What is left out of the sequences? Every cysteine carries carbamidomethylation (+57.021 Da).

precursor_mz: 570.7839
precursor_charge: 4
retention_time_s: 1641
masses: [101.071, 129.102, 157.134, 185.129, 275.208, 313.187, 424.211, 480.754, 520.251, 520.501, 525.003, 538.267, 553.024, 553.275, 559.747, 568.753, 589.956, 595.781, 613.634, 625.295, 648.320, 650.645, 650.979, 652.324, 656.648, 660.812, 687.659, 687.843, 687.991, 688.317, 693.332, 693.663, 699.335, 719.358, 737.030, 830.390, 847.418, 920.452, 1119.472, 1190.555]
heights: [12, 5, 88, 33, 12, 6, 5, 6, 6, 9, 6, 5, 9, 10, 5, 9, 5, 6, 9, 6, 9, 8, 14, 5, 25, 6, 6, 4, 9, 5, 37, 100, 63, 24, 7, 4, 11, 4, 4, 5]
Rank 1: ALQEAHQQALDDLQ(deam)VEEDKV
Estimated confidence: 99%
PTMs: deamidation on Q14
Elemental formula: C96H154N26O38
Monoisotopic mass: 2279.0917 Da
Precursor mass error: +6.5 ppm
Matched intensity: 54%
Bonds covered: 11 of 19
Protein match: Myosin-6 (MYH6, P13533)
Taxon: Homo sapiens
Matched peaks: 101.071 = Q immonium, 157.134 = a2, 185.129 = b2, 313.187 = b3, 424.211 = y7^2+, 480.754 = y8^2+, 538.267 = y9^2+, 553.024 = y19^4+, 553.275 = y19^4+ isotope, 589.956 = y15^3+, 595.781 = y10^2+, 613.634 = y16^3+, 652.324 = y11^2+, 656.648 = y17^3+, 660.812 = b12^2+, 687.843 = y12^2+, 699.335 = y18^3+, 737.030 = y19^3+, 830.390 = y7-17, 847.418 = y7, 1190.555 = y10

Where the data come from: Sample: Homo sapiens. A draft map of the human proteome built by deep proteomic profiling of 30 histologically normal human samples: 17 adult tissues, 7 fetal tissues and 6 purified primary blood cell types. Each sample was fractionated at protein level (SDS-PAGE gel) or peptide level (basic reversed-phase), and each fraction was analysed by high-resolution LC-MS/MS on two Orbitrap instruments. The experiment used HCD for fragmentation.